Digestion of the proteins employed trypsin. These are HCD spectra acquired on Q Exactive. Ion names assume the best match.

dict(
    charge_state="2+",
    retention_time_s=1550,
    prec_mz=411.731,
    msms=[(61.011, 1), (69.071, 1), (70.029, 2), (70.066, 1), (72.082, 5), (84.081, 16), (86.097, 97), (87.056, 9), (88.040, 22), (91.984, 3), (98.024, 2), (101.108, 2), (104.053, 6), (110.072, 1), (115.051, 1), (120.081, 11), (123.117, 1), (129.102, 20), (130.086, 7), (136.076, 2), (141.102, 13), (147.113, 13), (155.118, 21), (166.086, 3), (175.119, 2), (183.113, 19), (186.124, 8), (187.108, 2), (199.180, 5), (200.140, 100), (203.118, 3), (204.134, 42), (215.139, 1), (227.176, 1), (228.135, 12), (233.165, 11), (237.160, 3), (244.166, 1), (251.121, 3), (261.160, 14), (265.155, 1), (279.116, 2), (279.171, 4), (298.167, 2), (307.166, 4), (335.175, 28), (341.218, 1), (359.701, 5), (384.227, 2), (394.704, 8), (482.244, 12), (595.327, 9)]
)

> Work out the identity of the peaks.
147.113 y_1 +K, 204.134 y_2 +G, 335.175 y_3 +M, 482.244 y_4 +F, 595.327 y_5 +L, 298.167 y_5²⁺, 228.135 b_2 +NI, 341.218 b_3 +L, 129.102 y_1-H2O, 130.086 y_1-NH3, 186.124 y_2-H2O, 187.108 y_2-NH3, 87.056 a_1, 200.140 a_2, 199.180 int(IL-CO), 227.176 int(IL), 233.165 int(LF-CO), 251.121 int(FM-CO), 261.160 int(LF), 279.116 int(FM), 84.081 K-NH3 immonium, 86.097 L/I immonium, 101.108 K immonium, 104.053 M immonium, 120.081 F immonium

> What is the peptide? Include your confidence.
* NILFMGK 0.99

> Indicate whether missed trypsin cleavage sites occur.
None.

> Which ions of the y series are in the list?
y1, y2, y3, y4 and y5.